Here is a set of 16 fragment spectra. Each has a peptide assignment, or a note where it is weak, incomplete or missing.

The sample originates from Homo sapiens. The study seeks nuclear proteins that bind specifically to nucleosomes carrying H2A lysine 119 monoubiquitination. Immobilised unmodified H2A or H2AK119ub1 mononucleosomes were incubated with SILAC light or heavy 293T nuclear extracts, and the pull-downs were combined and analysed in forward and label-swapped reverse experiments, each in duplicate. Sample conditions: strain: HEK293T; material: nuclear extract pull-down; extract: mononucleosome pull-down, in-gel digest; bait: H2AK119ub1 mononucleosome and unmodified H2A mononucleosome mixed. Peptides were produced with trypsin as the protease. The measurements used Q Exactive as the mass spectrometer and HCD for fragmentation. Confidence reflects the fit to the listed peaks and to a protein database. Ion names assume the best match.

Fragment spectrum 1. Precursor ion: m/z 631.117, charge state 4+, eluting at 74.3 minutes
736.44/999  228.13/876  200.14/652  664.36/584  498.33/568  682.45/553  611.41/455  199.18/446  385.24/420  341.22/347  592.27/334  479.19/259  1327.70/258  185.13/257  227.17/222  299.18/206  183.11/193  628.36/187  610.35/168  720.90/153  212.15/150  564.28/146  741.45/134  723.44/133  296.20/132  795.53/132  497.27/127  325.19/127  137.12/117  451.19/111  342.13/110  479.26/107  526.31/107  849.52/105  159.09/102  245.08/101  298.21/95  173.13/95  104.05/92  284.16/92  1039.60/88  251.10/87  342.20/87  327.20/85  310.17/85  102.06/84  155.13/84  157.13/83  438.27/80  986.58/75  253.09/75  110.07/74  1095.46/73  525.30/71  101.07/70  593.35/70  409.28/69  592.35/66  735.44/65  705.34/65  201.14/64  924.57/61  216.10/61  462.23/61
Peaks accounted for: 155.13 (y1), 212.15 (y2), 299.18 (y3), 526.31 (y5), 736.44 (y7), 849.52 (y8), 986.58 (y9), 1327.70 (y12), 664.36 (y12(2+)), 720.90 (y13(2+)), 228.13 (b2), 327.20 (b3), 628.36 (b6), 741.45 (b7), 137.12 (y1-H2O), 310.17 (b3-NH3), 497.27 (b5-H2O), 723.44 (b7-H2O), 101.07 (a1), 200.14 (a2), 199.18 (int. LL-CO), 227.17 (int. LL), 245.08 (int. ED), 253.09 (int. DH), 325.19 (int. PLN), 341.22 (int. LIN), 342.13 (int. PED), 438.27 (int. NIIP), 479.19 (int. PEDH), 525.30 (int. PLNLS), 592.27 (int. PEDHI), 102.06 (immonium E), 110.07 (immonium H)
Candidate peptides:
#1 QVVSTLLINIIPEDHIPLNLSGK(+8.01), 0.99

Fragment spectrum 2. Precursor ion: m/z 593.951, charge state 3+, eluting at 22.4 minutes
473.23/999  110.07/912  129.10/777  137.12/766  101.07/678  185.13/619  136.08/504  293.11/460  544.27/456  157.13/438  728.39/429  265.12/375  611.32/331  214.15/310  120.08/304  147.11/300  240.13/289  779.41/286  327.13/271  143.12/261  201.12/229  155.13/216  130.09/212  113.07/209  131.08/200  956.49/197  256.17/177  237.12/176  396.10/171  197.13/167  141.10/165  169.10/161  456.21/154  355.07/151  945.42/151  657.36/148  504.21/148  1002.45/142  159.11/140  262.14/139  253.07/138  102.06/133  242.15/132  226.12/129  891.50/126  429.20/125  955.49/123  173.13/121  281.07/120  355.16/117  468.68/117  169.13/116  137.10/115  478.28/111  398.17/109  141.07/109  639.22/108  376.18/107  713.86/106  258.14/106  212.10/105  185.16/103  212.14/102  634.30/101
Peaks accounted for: 147.11 (y1), 262.14 (y2), 376.18 (y3), 473.23 (y4), 237.12 (y4(2+)), 544.27 (y5), 657.36 (y6), 728.39 (y7), 281.07 (b2), 396.10 (b3), 639.22 (b5), 129.10 (y1-H2O), 130.09 (y1-NH3), 456.21 (y4-NH3), 468.68 (b8-NH3(2+)), 253.07 (a2), 240.13 (int. SVA-H2O), 256.17 (int. AIA), 258.14 (int. SVA), 327.13 (int. PND), 398.17 (int. APND), 110.07 (immonium H)
Candidate peptides:
#1 C(+39.99)HDKDINSVAIAPNDK, 0.75
#2 something else, 0.25

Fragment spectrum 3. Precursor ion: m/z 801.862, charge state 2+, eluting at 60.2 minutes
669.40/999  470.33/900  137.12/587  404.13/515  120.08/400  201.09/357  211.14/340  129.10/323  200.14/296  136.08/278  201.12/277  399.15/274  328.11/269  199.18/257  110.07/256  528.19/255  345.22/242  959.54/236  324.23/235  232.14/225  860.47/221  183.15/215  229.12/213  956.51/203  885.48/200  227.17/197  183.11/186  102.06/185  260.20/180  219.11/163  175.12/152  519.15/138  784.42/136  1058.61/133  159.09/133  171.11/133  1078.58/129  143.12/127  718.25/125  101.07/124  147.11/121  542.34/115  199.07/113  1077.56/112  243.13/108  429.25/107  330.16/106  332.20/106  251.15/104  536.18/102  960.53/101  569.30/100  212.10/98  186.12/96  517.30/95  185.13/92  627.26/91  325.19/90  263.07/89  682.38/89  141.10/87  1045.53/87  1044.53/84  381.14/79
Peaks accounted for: 175.12 (y1), 232.14 (y2), 345.22 (y3), 669.40 (y6), 784.42 (y7), 885.48 (y8), 956.51 (y9), 404.13 (b3), 519.15 (b4), 718.25 (b6), 325.19 (int. PNI), 101.07 (immonium Q)
Candidate peptides:
#1 C(+39.99)LM(+15.99)DQATDPNILGR, 0.75
#2 something else, 0.25

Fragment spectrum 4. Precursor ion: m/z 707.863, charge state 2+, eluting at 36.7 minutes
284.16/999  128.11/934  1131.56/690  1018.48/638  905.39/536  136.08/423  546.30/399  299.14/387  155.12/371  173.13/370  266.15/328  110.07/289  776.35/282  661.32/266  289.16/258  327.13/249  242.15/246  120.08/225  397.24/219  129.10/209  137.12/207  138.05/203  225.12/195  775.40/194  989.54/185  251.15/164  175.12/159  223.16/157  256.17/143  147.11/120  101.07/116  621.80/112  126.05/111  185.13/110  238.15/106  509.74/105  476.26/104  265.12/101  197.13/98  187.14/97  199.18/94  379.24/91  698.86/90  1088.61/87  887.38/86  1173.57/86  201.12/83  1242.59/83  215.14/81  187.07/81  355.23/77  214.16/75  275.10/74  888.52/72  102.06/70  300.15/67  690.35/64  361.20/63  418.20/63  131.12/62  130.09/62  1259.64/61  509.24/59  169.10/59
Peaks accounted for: no ion series assigned
Candidate peptides: no confident match

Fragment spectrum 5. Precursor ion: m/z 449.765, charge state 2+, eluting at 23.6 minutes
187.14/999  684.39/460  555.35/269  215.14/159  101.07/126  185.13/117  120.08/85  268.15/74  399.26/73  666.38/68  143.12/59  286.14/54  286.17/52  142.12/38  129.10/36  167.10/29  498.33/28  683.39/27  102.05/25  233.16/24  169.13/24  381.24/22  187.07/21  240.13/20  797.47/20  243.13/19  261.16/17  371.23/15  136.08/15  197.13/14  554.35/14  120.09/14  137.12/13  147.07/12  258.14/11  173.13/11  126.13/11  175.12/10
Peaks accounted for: 185.13 (y1), 286.17 (y2), 399.26 (y3), 498.33 (y4), 555.35 (y5), 684.39 (y6), 797.47 (y7), 215.14 (b2), 666.38 (y6-H2O), 197.13 (b2-H2O), 187.14 (a2), 187.07 (int. EG), 243.13 (int. LE), 286.14 (int. EGV), 371.23 (int. GVIT), 102.05 (immonium E)
Candidate peptides:
#1 TLEGVITR(+10.01), 0.99

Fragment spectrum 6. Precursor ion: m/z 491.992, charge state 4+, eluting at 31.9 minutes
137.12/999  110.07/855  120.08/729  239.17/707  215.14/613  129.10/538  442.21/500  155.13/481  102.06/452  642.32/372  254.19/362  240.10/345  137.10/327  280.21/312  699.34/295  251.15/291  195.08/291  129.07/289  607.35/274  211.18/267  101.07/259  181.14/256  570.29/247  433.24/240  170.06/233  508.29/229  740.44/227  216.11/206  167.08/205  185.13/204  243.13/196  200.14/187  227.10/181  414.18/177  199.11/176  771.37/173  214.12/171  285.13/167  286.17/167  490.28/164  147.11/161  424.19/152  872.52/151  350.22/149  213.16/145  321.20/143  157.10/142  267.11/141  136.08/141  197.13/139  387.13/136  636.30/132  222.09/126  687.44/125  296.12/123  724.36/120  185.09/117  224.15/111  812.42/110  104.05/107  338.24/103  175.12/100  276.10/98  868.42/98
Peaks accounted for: 155.13 (y1), 286.17 (y2), 433.24 (y3), 570.29 (y4), 699.34 (y5), 812.42 (y6), 724.36 (y12(2+)), 243.13 (b2), 137.12 (y1-H2O), 215.14 (a2), 321.20 (int. PSK(+8.01)), 414.18 (int. EHF), 636.30 (int. PSK(+8.01)EDA), 101.07 (immonium Q), 102.06 (immonium E), 104.05 (immonium M), 110.07 (immonium H), 120.08 (immonium F)
Candidate peptides:
#1 LEQM(+15.99)PSK(+8.01)EDAIEHFMK(+8.01), 0.95

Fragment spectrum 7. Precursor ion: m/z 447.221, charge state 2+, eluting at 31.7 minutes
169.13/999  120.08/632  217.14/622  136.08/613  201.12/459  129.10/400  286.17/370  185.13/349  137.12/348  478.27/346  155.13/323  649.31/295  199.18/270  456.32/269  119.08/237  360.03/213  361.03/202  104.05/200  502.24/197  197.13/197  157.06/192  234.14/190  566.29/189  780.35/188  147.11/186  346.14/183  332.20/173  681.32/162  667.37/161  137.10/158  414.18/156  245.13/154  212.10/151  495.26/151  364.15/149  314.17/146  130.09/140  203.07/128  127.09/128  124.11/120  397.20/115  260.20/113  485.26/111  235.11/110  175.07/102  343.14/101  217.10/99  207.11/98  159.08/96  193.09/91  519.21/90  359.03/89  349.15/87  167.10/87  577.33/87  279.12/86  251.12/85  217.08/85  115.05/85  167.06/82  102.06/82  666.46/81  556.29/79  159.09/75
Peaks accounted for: 155.13 (y1), 286.17 (y2), 502.24 (y4), 649.31 (y5), 780.35 (y6), 245.13 (b2), 137.12 (y1-H2O), 397.20 (y3-H2O), 217.14 (a2), 346.14 (int. FSE-H2O), 364.15 (int. FSE), 102.06 (immonium E), 104.05 (immonium M), 120.08 (immonium F)
Candidate peptides:
#1 IMFSEMK(+8.01), 0.99

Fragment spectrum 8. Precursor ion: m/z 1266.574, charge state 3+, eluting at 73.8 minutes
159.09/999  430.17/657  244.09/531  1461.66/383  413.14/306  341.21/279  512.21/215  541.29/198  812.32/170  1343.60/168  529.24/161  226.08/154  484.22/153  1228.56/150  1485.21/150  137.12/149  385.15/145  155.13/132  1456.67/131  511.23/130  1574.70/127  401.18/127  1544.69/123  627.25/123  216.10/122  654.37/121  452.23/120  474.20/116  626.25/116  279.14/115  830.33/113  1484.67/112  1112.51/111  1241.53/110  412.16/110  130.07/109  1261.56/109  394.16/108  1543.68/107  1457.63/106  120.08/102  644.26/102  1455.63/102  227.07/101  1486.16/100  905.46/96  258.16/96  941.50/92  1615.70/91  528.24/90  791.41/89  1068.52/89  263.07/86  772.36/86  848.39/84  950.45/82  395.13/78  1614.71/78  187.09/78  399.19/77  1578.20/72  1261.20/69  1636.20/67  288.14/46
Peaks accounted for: 155.13 (y1), 341.21 (y2), 541.29 (y4), 654.37 (y5), 905.46 (y7), 1068.52 (y8), 1228.56 (y9), 1343.60 (y10), 1456.67 (y11), 1543.68 (y12), 772.36 (y12(2+)), 1484.67 (y24(2+)), 244.09 (b2), 430.17 (b3), 529.24 (b4), 644.26 (b5), 830.33 (b7), 137.12 (y1-H2O), 452.23 (y3-H2O), 226.08 (b2-H2O), 227.07 (b2-NH3), 412.16 (b3-H2O), 413.14 (b3-NH3), 511.23 (b4-H2O), 512.21 (b4-NH3), 626.25 (b5-H2O), 627.25 (b5-NH3), 812.32 (b7-H2O), 216.10 (a2), 399.19 (int. PTEA), 401.18 (int. DWV), 120.08 (immonium F), 159.09 (immonium W), 1544.69 (y12 13C)
Candidate peptides:
#1 QDWVDGEPTEAEK(+8.01)DFWELASLDC(+57.02)YNHLAEWK(+8.01), 0.99

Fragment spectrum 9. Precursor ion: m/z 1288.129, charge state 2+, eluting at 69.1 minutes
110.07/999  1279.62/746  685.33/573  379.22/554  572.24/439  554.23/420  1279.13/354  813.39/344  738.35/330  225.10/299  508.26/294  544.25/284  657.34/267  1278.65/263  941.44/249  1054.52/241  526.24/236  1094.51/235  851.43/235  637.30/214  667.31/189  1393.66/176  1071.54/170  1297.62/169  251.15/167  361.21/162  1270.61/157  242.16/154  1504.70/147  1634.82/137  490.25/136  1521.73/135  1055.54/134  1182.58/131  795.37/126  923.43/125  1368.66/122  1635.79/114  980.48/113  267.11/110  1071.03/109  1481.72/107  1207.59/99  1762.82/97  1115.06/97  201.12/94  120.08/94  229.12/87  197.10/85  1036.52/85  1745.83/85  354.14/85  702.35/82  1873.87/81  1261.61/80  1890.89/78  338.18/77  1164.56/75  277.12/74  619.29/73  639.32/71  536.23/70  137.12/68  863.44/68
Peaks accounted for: 242.16 (y2), 379.22 (y3), 508.26 (y4), 637.30 (y5), 738.35 (y6), 851.43 (y7), 980.48 (y8), 1094.51 (y9), 1207.59 (y10), 1278.65 (y11), 1393.66 (y12), 1521.73 (y13), 1634.82 (y14), 1890.89 (y16), 1071.03 (y18(2+)), 277.12 (b2), 572.24 (b5), 685.33 (b6), 813.39 (b7), 941.44 (b8), 1054.52 (b9), 1182.58 (b10), 1297.62 (b11), 1368.66 (b12), 1481.72 (b13), 137.12 (y1-H2O), 361.21 (y3-H2O), 490.25 (y4-H2O), 619.29 (y5-H2O), 1261.61 (y11-NH3), 1504.70 (y13-NH3), 1745.83 (y15-NH3), 1873.87 (y16-NH3), 554.23 (b5-H2O), 667.31 (b6-H2O), 795.37 (b7-H2O), 923.43 (b8-H2O), 1036.52 (b9-H2O), 1164.56 (b10-H2O), 544.25 (a5), 657.34 (a6), 1279.13 (precursor-H2O(2+)), 1279.62 (precursor-NH3(2+)), 197.10 (int. SH-CO), 225.10 (int. SH), 251.15 (int. HL), 267.11 (int. EH), 338.18 (int. SHL), 354.14 (int. EHS), 110.07 (immonium H), 120.08 (immonium F), 1071.54 (y18(2+) 13C)
Candidate peptides:
#1 EFASHLQQLQDALNELTEEHSK(+8.01), 0.99

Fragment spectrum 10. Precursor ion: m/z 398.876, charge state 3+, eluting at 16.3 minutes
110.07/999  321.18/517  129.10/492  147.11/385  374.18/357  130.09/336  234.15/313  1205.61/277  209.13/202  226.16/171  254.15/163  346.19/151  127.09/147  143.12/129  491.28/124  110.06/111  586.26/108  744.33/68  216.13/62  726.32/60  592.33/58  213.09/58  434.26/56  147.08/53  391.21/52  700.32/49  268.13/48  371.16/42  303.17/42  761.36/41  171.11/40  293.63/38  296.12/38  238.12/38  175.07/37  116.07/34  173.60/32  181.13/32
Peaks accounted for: 147.11 (y1), 234.15 (y2), 321.18 (y3), 434.26 (y4), 491.28 (y5), 592.33 (y6), 254.15 (b2), 391.21 (b3), 761.36 (b7), 129.10 (y1-H2O), 130.09 (y1-NH3), 216.13 (y2-H2O), 303.17 (y3-H2O), 374.18 (b3-NH3), 586.26 (b5-NH3), 293.63 (b5-NH3(2+)), 744.33 (b7-NH3), 127.09 (a1), 226.16 (a2), 143.12 (int. GI-CO), 147.08 (int. SS-CO), 171.11 (int. GI), 175.07 (int. SS), 213.09 (int. PD), 371.16 (int. PDTG), 110.07 (immonium H)
Candidate peptides:
#1 (+26.02)-QVHPDTGISSK, 0.80
#2 something else, 0.20

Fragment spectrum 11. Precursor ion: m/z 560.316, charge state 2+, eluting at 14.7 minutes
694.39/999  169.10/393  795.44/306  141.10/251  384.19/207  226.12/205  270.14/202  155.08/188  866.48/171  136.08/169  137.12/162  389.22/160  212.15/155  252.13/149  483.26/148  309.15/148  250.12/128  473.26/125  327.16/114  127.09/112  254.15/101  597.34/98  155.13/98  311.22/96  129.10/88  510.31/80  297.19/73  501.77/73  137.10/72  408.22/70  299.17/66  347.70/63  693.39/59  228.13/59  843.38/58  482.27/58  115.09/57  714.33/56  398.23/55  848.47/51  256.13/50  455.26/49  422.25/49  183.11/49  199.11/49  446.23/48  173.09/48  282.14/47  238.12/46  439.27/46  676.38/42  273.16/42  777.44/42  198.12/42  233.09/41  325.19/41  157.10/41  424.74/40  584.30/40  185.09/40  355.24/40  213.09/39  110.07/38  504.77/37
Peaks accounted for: 155.13 (y1), 212.15 (y2), 311.22 (y3), 439.27 (y4), 510.31 (y5), 597.34 (y6), 299.17 (y6(2+)), 694.39 (y7), 347.70 (y7(2+)), 795.44 (y8), 398.23 (y8(2+)), 866.48 (y9), 482.27 (y10(2+)), 157.10 (b2), 254.15 (b3), 325.19 (b4), 137.12 (y1-H2O), 422.25 (y4-NH3), 676.38 (y7-H2O), 777.44 (y8-H2O), 389.22 (y8-H2O(2+)), 848.47 (y9-H2O), 424.74 (y9-H2O(2+)), 473.26 (y10-H2O(2+)), 501.77 (y11-H2O(2+)), 408.22 (b5-H2O), 129.10 (a2), 297.19 (a4), 127.09 (int. GP-CO), 141.10 (int. PA-CO), 155.08 (int. GP), 169.10 (int. PA), 173.09 (int. AT), 185.09 (int. PS), 199.11 (int. TP), 226.12 (int. GPA), 228.13 (int. QV), 238.12 (int. PSA-H2O), 252.13 (int. PAT-H2O), 256.13 (int. PSA), 270.14 (int. PAT), 327.16 (int. GPAT), 384.19 (int. PSAQ), 483.26 (int. PSAQV)
Candidate peptides:
#1 VGPATPSAQVGK(+8.01), 0.99

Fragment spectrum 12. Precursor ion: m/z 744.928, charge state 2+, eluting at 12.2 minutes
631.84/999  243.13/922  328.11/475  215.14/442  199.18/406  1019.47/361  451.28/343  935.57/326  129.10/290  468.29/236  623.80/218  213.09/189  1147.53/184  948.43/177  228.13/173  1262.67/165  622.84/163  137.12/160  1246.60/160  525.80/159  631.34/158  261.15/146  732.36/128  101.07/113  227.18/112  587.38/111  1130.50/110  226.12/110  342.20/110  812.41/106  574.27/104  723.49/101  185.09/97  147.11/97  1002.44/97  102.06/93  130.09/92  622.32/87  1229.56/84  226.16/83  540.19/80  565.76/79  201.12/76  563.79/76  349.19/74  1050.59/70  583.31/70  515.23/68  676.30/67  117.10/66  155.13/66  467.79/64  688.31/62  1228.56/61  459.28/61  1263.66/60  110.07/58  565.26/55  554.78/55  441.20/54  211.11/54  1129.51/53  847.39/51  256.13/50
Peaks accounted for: 155.13 (y1), 226.16 (y2), 451.28 (y4), 587.38 (y5), 723.49 (y6), 935.57 (y8), 468.29 (y8(2+)), 1050.59 (y9), 525.80 (y9(2+)), 583.31 (y10(2+)), 1262.67 (y11), 631.84 (y11(2+)), 227.18 (b2), 137.12 (y1-H2O), 459.28 (y8-H2O(2+)), 622.84 (y11-H2O(2+)), 199.18 (a2), 328.11 (int. PDD), 349.19 (int. PDK(+8.01)), 441.20 (int. LPDD), 540.19 (int. PDDPD), 676.30 (int. PDDPDK(+8.01)), 101.07 (immonium Q)
Candidate peptides:
#1 ILPDDPDK(+8.01)K(+8.01)PQAK(+8.01), 0.99

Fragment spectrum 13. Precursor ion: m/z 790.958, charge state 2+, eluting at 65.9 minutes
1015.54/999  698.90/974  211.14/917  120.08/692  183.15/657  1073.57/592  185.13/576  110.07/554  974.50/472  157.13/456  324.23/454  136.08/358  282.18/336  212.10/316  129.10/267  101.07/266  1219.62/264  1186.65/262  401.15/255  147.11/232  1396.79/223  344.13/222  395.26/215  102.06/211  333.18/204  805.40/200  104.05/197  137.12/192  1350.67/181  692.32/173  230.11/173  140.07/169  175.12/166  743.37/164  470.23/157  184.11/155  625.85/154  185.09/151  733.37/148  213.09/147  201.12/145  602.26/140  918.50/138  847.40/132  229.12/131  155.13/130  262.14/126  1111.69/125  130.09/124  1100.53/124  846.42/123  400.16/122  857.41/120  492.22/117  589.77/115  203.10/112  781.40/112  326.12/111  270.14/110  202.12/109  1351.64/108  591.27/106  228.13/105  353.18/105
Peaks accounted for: no ion series assigned
Candidate peptides: not identified

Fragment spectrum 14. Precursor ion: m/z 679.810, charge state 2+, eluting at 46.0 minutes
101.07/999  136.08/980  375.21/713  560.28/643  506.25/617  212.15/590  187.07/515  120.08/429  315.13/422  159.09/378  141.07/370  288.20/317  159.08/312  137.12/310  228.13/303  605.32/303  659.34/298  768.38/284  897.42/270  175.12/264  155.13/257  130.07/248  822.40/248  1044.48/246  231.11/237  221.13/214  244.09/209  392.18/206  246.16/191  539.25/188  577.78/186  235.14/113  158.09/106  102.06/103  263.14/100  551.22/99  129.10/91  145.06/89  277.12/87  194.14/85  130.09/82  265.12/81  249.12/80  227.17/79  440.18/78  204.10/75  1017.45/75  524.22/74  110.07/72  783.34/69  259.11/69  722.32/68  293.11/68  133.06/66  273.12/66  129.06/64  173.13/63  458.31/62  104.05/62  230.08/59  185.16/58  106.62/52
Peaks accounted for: 155.13 (y1), 212.15 (y2), 375.21 (y3), 506.25 (y4), 605.32 (y5), 768.38 (y6), 897.42 (y7), 1044.48 (y8), 187.07 (b2), 315.13 (b3), 137.12 (y1-H2O), 194.14 (y2-H2O), 577.78 (y9-H2O(2+)), 159.08 (a2), 231.11 (int. VM), 235.14 (int. YV-CO), 244.09 (int. DQ), 249.12 (int. FE-CO), 259.11 (int. FE-H2O), 263.14 (int. YV), 265.12 (int. EY-CO), 277.12 (int. FE), 293.11 (int. EY), 392.18 (int. EYV), 440.18 (int. FEY), 539.25 (int. FEYV), 101.07 (immonium Q), 102.06 (immonium E), 104.05 (immonium M), 120.08 (immonium F), 136.08 (immonium Y)
Candidate peptides:
#1 ADQFEYVMYGK(+8.01), 0.99

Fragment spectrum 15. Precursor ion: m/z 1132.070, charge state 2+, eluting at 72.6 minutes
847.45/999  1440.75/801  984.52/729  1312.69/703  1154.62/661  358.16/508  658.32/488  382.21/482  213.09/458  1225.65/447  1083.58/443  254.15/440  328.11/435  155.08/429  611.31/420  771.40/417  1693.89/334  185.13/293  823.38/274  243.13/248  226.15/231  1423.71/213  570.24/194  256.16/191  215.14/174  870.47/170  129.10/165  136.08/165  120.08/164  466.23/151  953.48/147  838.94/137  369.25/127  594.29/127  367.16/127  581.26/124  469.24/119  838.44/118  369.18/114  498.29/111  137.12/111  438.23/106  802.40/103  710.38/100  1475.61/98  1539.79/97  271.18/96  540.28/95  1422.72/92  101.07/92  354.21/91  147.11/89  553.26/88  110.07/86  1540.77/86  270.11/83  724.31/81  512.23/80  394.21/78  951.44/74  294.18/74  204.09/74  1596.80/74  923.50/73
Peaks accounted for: 185.13 (y1), 256.16 (y2), 369.25 (y3), 498.29 (y4), 658.32 (y5), 771.40 (y6), 870.47 (y7), 984.52 (y8), 1083.58 (y9), 1154.62 (y10), 1225.65 (y11), 1312.69 (y12), 1440.75 (y13), 1693.89 (y16), 847.45 (y16(2+)), 953.48 (y18(2+)), 243.13 (b2), 358.16 (b3), 570.24 (b5), 724.31 (b7), 823.38 (b8), 951.44 (b9), 1422.72 (y13-H2O), 1423.71 (y13-NH3), 838.44 (y16-H2O(2+)), 838.94 (y16-NH3(2+)), 215.14 (a2), 155.08 (int. PG), 213.09 (int. DP), 254.15 (int. PGV), 270.11 (int. DPG), 328.11 (int. DPD), 367.16 (int. PDPG), 369.18 (int. DPGV), 382.21 (int. PGVQ), 466.23 (int. PDPGV), 469.24 (int. PGVQS), 540.28 (int. PGVQSA), 594.29 (int. PDPGVQ), 101.07 (immonium Q)
Candidate peptides:
#1 LEDPDPGVQSAAVNVIC(+57.02)ELAR(+10.01), 0.99

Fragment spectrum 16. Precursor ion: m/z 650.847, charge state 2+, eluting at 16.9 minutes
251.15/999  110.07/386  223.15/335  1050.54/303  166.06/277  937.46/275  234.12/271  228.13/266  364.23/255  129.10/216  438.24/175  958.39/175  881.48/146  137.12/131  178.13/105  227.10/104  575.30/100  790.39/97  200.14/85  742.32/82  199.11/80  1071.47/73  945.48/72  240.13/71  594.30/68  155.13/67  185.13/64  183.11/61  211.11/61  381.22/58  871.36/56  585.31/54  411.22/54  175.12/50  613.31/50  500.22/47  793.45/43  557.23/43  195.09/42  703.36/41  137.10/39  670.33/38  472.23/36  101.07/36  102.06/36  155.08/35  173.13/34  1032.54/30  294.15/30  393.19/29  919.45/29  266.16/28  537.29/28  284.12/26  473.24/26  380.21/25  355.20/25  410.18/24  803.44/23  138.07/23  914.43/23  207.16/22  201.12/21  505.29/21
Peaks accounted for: 155.13 (y1), 381.22 (y3), 438.24 (y4), 575.30 (y5), 703.36 (y7), 790.39 (y8), 937.46 (y9), 1050.54 (y10), 594.30 (y11(2+)), 251.15 (b2), 364.23 (b3), 137.12 (y1-H2O), 266.16 (y2-H2O), 919.45 (y9-H2O), 1032.54 (y10-H2O), 223.15 (a2), 155.08 (int. GP), 195.09 (int. HG), 199.11 (int. PE-CO), 227.10 (int. PE), 284.12 (int. GPE), 102.06 (immonium E), 110.07 (immonium H)
Candidate peptides:
#1 LHIFSGAHGPEK(+8.01), 0.99